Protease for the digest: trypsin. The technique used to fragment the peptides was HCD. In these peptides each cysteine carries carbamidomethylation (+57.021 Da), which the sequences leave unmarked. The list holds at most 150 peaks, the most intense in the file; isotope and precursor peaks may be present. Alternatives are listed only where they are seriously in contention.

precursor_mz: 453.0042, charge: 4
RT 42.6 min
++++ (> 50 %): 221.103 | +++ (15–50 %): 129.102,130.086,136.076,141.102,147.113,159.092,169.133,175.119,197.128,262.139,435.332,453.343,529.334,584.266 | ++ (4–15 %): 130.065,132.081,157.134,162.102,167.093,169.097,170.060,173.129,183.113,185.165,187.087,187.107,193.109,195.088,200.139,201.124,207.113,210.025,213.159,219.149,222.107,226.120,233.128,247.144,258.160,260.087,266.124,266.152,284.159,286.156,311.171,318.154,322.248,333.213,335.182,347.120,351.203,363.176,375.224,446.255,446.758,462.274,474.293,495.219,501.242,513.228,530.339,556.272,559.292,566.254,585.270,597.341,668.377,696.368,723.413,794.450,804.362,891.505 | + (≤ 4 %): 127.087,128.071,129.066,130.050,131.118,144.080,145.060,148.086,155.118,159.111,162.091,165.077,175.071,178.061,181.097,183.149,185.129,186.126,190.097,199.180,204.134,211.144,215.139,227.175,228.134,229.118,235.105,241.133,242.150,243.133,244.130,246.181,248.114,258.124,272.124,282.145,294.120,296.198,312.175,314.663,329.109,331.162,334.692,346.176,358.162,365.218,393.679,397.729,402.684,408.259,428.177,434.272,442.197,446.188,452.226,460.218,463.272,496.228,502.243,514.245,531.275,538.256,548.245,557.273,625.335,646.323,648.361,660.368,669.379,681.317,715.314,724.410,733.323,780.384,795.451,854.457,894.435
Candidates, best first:
- LSSGDVFVIPAGHPVSVK (confidence 90%)
Modified residues: none
Elemental formula: C83H133N21O24
Calculated mass: 1807.9832 Da
Mass error: +2.5 ppm
Share of listed intensity explained: 17%
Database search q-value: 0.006
Order taken from the database: L1-S2, S3-I9, G12-H13, P14-V15
Identified fragments: y1-H2O at 129.102; y1-NH3 at 130.086; y1 at 147.113; a2 at 173.129; b2-H2O at 183.113; b2 at 201.124; y2 at 246.181; y3 at 333.213; y8²⁺ at 397.729; b5-H2O at 442.197; y9²⁺ at 446.255; y9²⁺ isotope at 446.758; y5 at 529.334; y5 isotope at 530.339; y7 at 723.413; y7 isotope at 724.410; y8 at 794.450; y8 isotope at 795.451; y9 at 891.505